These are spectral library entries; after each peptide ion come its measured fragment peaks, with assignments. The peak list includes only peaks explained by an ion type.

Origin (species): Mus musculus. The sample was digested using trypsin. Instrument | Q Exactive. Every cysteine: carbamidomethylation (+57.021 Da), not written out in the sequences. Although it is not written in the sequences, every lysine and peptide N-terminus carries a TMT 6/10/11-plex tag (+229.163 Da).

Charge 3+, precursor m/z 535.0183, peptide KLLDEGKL
<peaks>
230.170 = 1000 tag ion
294.219 = 175 b1^2+
350.760 = 173 b2^2+
407.303 = 142 b3^2+
464.816 = 559 b4^2+
489.361 = 611 y2
546.383 = 134 y3
675.425 = 293 y4
790.453 = 177 y5
903.533 = 115 y6
</peaks>
Match confidence: 99%